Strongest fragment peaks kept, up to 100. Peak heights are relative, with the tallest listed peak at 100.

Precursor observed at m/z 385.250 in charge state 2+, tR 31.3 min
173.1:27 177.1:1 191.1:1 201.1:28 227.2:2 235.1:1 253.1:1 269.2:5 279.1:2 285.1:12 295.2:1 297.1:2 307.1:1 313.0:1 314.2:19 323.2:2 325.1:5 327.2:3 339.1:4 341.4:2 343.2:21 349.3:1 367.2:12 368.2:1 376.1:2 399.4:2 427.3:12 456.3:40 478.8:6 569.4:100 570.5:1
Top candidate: SLIIPAR
Chance of being right: 98%
Molecular formula: C35H64N10O9
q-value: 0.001
Fragment matches: 173.1 (a2), 201.1 (b2), 285.1 (y5++), 314.2 (b3), 343.2 (y3), 427.3 (b4), 456.3 (y4), 569.4 (y5), 570.5 (y5 isotope)

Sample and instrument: Sample details: run type: fraction series; organism: Methanosaeta and Candidatus Velamenicoccus archaeovorus (enrichment culture); material: cells; medium: methanogenic medium with limonene as carbon source; fraction: gel slice 02. Digestion: trypsin. Spectra were acquired by CID fragmentation; the instrument was LTQ Orbitrap Velos. Fragment tolerance: 0.5 m/z.